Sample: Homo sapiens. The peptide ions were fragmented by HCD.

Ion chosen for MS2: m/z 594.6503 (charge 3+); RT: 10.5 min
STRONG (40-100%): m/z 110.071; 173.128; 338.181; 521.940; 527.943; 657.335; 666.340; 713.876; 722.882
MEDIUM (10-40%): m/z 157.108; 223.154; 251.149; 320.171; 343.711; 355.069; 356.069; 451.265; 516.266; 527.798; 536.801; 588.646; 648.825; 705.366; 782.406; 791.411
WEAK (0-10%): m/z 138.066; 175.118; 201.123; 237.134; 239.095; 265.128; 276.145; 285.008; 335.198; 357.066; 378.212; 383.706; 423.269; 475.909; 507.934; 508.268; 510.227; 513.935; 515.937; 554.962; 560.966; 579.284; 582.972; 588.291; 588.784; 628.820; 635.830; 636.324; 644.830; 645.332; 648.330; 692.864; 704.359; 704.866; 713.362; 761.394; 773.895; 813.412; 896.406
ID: TVHLGSDTLGDRRAQR
How sure: good, 90%
Modified residues: none
Calculated mass: 1780.9292 Da
Error: -0.1 ppm
Cleavages seen: 8 of 15
Protein's organism: Homo sapiens
Observed mass: 1780.929 Da
Order not shown by the fragments: G5-D7, T8-D11, A14-Q15
Fragment ions:
| m/z | ion |
|---|---|
| 110.071 | H immonium |
| 157.108 | y(1)-H2O |
| 173.128 | a(2) |
| 175.118 | y(1) |
| 201.123 | b(2) |
| 223.154 | internal HL-CO |
| 237.134 | internal VH |
| 251.149 | internal HL |
| 320.171 | b(3)-H2O |
| 335.198 | y(5)-NH3(2+) |
| 338.181 | b(3) |
| 343.711 | y(5)(2+) |
| 423.269 | a(4) |
| 451.265 | b(4) |
| 527.798 | y(9)-H2O(2+) |
| 527.943 | y(14)(3+) |
| 536.801 | y(9)(2+) |
| 560.966 | y(15)(3+) |
| 588.646 | p-H2O(3+) |
| 628.820 | y(11)-H2O(2+) |
| 657.335 | y(12)-H2O(2+) |
| 666.340 | y(12)(2+) |
| 704.866 | b(13)(2+) |
| 705.366 | b(13)(2+) M+1 |
| 713.876 | y(13)-H2O(2+) |
| 722.882 | y(13)(2+) |
| 782.406 | y(14)-H2O(2+) |
| 791.411 | y(14)(2+) |